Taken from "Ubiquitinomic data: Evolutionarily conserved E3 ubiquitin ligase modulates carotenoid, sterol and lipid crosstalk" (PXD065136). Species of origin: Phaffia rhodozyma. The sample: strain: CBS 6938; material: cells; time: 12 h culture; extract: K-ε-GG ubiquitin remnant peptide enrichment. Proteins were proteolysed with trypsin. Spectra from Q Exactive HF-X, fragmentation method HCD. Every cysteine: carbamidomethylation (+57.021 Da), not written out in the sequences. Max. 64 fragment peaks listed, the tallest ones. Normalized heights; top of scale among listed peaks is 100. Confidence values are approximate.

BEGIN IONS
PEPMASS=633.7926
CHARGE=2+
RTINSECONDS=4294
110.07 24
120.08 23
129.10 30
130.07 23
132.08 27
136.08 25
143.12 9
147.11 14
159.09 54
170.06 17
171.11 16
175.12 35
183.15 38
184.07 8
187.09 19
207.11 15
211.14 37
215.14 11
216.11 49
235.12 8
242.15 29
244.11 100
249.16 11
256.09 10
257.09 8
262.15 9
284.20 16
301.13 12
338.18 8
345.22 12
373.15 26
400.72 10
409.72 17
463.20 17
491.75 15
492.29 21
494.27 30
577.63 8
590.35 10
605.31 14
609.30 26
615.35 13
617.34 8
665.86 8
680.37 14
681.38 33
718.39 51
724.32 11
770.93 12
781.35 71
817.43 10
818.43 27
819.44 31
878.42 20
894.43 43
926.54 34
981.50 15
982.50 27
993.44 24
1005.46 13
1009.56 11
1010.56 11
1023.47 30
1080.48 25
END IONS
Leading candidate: GWELGDDGVYR
ID confidence: 99%
Chemical formula: C56H79N15O19; Calculated monoisotopic mass: 1265.5677 Da; Explained intensity: 36%; From protein: AMP deaminase (A0A0F7SNI5); Protein positions: 226-236; Taxon: Phaffia rhodozyma; Measured neutral mass: 1265.571 Da; Order not fixed by the main ion series: G1-W2, G8-V9
What each peak is: y1 +R 175.12; y2 +Y 338.18; y4 +GV 494.27; y5 +D 609.30; y6 +D 724.32; y7 +G 781.35; y8 +L 894.43; y9 +E 1023.47; b2 +GW 244.11; b3 +E 373.15; y9-H2O 1005.46; a2 216.11; imm. Y 136.08; imm. W 159.09